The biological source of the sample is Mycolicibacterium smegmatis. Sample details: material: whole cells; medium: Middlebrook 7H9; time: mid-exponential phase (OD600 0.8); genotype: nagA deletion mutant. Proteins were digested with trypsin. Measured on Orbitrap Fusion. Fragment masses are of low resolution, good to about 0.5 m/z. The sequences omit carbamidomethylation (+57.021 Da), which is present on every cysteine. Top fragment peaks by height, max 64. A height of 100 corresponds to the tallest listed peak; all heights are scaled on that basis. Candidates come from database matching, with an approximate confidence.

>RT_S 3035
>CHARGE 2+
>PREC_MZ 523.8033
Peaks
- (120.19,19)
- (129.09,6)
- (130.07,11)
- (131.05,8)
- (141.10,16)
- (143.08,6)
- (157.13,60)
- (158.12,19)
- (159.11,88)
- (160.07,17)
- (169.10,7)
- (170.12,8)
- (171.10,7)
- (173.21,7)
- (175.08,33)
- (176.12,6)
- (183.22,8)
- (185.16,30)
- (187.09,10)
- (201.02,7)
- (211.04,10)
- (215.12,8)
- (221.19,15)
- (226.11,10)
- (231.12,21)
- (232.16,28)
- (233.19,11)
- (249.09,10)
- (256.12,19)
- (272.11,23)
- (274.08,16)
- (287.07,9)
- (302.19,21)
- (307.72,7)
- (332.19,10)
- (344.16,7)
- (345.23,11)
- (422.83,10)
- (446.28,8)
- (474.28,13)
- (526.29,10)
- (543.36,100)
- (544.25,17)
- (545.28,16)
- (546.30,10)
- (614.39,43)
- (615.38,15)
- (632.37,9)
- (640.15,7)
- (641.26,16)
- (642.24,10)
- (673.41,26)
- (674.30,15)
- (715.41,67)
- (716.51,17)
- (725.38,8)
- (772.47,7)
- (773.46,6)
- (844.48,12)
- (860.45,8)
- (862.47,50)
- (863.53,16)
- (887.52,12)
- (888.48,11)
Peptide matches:
* ALFTAPTAVR 0.99
Mods: none
Elemental formula: C48H79N13O13
Calculated mass: 1045.5920 Da
Share of listed intensity explained: 49%
Bonds covered: 8 of 9
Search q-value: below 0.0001
Precursor neutral mass: 1045.592 Da
Order not fixed by the main ion series: A1-L2
Matched peaks:
543.36	y(5)
715.41	y(7)
157.13	a(2) or y(1)-H2O
862.47	y(8)
614.39	y(6)
175.08	y(1)
185.16	b(2)
256.12	y(2)-H2O
120.19	Imm-F
716.51	y(7) M+1
544.25	y(5) M+1
863.53	y(8) M+1
274.08	y(2)
615.38	y(6) M+1
844.48	y(8)-H2O or a(9)
345.23	y(3)
332.19	b(3)
526.29	y(5)-NH3
446.28	y(4)
307.72	y(6)^2+
773.46	b(8)